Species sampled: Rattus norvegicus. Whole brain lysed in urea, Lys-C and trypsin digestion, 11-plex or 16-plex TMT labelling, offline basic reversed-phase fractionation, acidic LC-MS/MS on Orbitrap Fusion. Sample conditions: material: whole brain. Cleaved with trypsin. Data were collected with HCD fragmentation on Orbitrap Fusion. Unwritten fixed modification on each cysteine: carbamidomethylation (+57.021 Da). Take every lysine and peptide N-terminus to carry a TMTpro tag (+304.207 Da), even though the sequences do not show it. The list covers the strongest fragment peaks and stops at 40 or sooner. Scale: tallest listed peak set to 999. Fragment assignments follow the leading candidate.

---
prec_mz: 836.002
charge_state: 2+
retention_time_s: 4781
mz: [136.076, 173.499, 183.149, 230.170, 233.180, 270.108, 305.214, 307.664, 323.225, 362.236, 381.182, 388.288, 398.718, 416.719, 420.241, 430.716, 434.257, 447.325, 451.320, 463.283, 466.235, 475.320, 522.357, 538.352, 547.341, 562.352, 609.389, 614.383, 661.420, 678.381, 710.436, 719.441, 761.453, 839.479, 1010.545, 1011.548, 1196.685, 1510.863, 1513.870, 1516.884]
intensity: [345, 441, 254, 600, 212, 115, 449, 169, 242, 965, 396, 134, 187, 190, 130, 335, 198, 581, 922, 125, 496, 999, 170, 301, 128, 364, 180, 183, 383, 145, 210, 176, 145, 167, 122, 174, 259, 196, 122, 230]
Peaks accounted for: y1 (451.32), intact tag (305.21), y2 (538.35), b1 (434.26), b3 (678.38), b2 (547.34)
Best match: ELMLTQLSK
Confidence: 0.90
Mods: only the fixed ones
Chemical formula: C62[13C]14H133N13[15N]4O21S
Theoretical neutral mass: 1669.9934 Da
Explained intensity: 18%
Source protein: Germinal-center associated nuclear protein (Mcm3ap, A6JKD0)
Organism: Rattus norvegicus
Measured neutral mass: 1669.989 Da